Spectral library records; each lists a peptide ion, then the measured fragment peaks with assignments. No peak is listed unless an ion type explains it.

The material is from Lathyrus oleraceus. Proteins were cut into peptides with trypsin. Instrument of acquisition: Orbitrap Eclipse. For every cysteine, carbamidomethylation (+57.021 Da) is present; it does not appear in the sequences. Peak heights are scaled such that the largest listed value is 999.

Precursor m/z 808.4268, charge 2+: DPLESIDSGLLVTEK
mz 1403.769 intens 96 y13
mz 1290.678 intens 510 y12
mz 1272.663 intens 141 y12-H2O
mz 1161.635 intens 999 y11
mz 1140.580 intens 48 b11
mz 1074.604 intens 321 y10
mz 1027.498 intens 84 b10
mz 961.519 intens 553 y9
mz 846.495 intens 261 y8
mz 799.416 intens 55 prec-H2O 2+
mz 770.356 intens 43 b7
mz 759.464 intens 169 y7
mz 750.914 intens 40 y14 2+
mz 741.909 intens 46 y14-H2O 2+
mz 702.442 intens 46 y6
mz 655.330 intens 69 b6
mz 637.323 intens 84 b6-H2O
mz 589.357 intens 155 y5
mz 542.247 intens 205 b5
mz 524.235 intens 164 b5-H2O
mz 476.272 intens 177 y4
mz 455.213 intens 385 b4
mz 427.219 intens 97 a4
mz 377.203 intens 340 y3
mz 371.229 intens 52 y7-H2O 2+
mz 340.187 intens 114 int. PLE
mz 330.167 intens 73 int. LES
mz 326.171 intens 455 b3
mz 308.160 intens 113 b3-H2O
mz 298.178 intens 55 a3
mz 276.155 intens 39 y2
mz 258.146 intens 65 y2-H2O
mz 243.135 intens 58 int. LE
mz 215.140 intens 48 int. LE-CO
mz 213.086 intens 289 b2
mz 211.144 intens 96 int. PL
mz 185.092 intens 207 a2
mz 183.149 intens 143 int. PL-CO
mz 147.112 intens 97 y1
Chance of being right: 0.99

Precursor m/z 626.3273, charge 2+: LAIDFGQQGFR
mz 1138.564 intens 122 y10
mz 1067.526 intens 361 y9
mz 954.443 intens 999 y8
mz 839.417 intens 625 y7
mz 692.348 intens 595 y6
mz 675.324 intens 58 y6-NH3
mz 618.297 intens 89 y5-NH3
mz 507.268 intens 138 y4
mz 490.242 intens 95 y4-NH3
mz 420.212 intens 77 y7 2+
mz 413.240 intens 69 b4
mz 379.210 intens 96 y3
mz 300.156 intens 61 int. AID
mz 185.129 intens 273 b2
mz 175.119 intens 180 y1
mz 157.133 intens 309 a2
mz 120.081 intens 93 immonium F
mz 101.071 intens 72 immonium Q
Chance of being right: 0.99

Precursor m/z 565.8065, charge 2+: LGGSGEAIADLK
mz 1017.519 intens 999 y11
mz 999.508 intens 88 y11-H2O
mz 960.498 intens 474 y10
mz 942.486 intens 48 y10-H2O
mz 903.477 intens 225 y9
mz 871.415 intens 68 b10
mz 853.405 intens 46 b10-H2O
mz 816.445 intens 534 y8
mz 759.425 intens 167 y7
mz 685.357 intens 31 b8
mz 630.383 intens 516 y6
mz 572.268 intens 102 b7
mz 559.346 intens 255 y5
mz 556.798 intens 53 prec-H2O 2+
mz 554.258 intens 95 b7-H2O
mz 544.273 intens 61 a7
mz 501.235 intens 34 b6
mz 500.256 intens 78 y11-H2O 2+
mz 483.221 intens 43 b6-H2O
mz 471.749 intens 102 y10-H2O 2+
mz 446.262 intens 375 y4
mz 443.237 intens 36 y9-H2O 2+
mz 375.224 intens 163 y3
mz 371.193 intens 74 int. GEAI
mz 345.141 intens 35 int. SGEA
mz 315.167 intens 47 b4
mz 300.155 intens 46 int. IAD
mz 297.156 intens 70 b4-H2O
mz 287.172 intens 48 a4
mz 260.197 intens 392 y2
mz 258.109 intens 42 int. GEA
mz 242.186 intens 34 y2-H2O
mz 228.134 intens 184 b3
mz 202.082 intens 48 int. GGS
mz 187.071 intens 49 int. GE
mz 171.113 intens 317 b2
mz 147.113 intens 154 y1
mz 145.060 intens 51 int. GS
mz 143.118 intens 169 a2
mz 130.086 intens 59 y1-NH3
mz 129.102 intens 161 y1-H2O
mz 86.096 intens 405 immonium L/I
mz 84.080 intens 56 immonium K-NH3
Chance of being right: 0.99

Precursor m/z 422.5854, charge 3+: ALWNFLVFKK
mz 895.543 intens 322 y7
mz 878.517 intens 67 y7-NH3
mz 781.500 intens 276 y6
mz 634.432 intens 224 y5
mz 632.320 intens 46 b5
mz 604.322 intens 37 a5
mz 561.285 intens 46 int. LWNF
mz 541.316 intens 67 y8 2+
mz 532.802 intens 86 y8-NH3 2+
mz 521.346 intens 357 y4
mz 485.255 intens 55 b4
mz 474.277 intens 81 int. NFLV
mz 448.200 intens 108 int. WNF
mz 414.215 intens 40 int. LWN
mz 375.204 intens 161 int. NFL
mz 360.229 intens 72 int. FLV
mz 301.130 intens 224 int. WN
mz 300.172 intens 67 int. LW
mz 276.172 intens 310 int. FK
mz 275.209 intens 214 y2
mz 272.176 intens 82 int. LW-CO
mz 262.119 intens 103 int. NF
mz 261.161 intens 59 int. FL
mz 257.198 intens 57 y2-H2O
mz 234.124 intens 139 int. NF-CO
mz 233.165 intens 74 int. FL-CO
mz 185.129 intens 90 b2
mz 159.092 intens 999 immonium W
mz 157.133 intens 848 a2
mz 147.113 intens 124 y1
mz 130.086 intens 89 y1-NH3
mz 129.102 intens 513 y1-H2O
mz 120.081 intens 468 immonium F
Chance of being right: 0.99

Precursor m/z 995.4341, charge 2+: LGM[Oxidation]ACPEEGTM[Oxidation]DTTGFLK
mz 1441.651 intens 999 y13
mz 1377.651 intens 830 y13-CH4SO
mz 1215.557 intens 153 y11
mz 1152.558 intens 238 y11-CH4SO isotope
mz 1151.560 intens 182 y11-CH4SO
mz 1086.516 intens 368 y10
mz 1023.518 intens 291 y10-CH4SO isotope
mz 1022.514 intens 228 y10-CH4SO
mz 928.437 intens 111 y8
mz 864.442 intens 159 y8-CH4SO
mz 781.411 intens 191 y7
mz 666.383 intens 416 y6
mz 565.335 intens 221 y5
mz 549.217 intens 417 b5
mz 521.220 intens 283 a5
mz 485.217 intens 498 b5-CH4SO
mz 464.287 intens 267 y4
mz 436.132 intens 188 int. GM[Oxidation]AC
mz 389.185 intens 713 b4
mz 379.110 intens 160 int. M[Oxidation]AC
mz 361.190 intens 186 a4
mz 318.148 intens 768 b3
mz 276.101 intens 351 int. GM[Oxidation]A
mz 260.197 intens 238 y2
mz 254.150 intens 116 b3-CH4SO
mz 147.113 intens 136 y1
mz 130.086 intens 131 y1-NH3
Chance of being right: 0.99

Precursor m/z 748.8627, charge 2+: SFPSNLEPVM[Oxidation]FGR
mz 1262.619 intens 174 y11
mz 1198.622 intens 142 y11-CH4SO
mz 1165.566 intens 256 y10
mz 1101.564 intens 133 y10-CH4SO
mz 1078.534 intens 189 y9
mz 1014.537 intens 150 y9-CH4SO
mz 964.494 intens 210 y8
mz 900.492 intens 134 y8-CH4SO
mz 851.410 intens 471 y7
mz 787.410 intens 220 y7-CH4SO
mz 722.367 intens 999 y6
mz 658.369 intens 392 y6-CH4SO
mz 631.815 intens 449 y11 2+
mz 623.300 intens 86 y11-NH3 2+
mz 599.815 intens 66 y11-CH4SO 2+
mz 541.263 intens 208 int. PSNLE
mz 412.219 intens 131 int. PSNL
mz 299.135 intens 213 int. PSN
mz 281.125 intens 89 int. PSN-H2O
mz 235.109 intens 128 b2
mz 207.113 intens 328 a2
mz 175.119 intens 97 y1
mz 120.080 intens 282 immonium F
Chance of being right: 0.99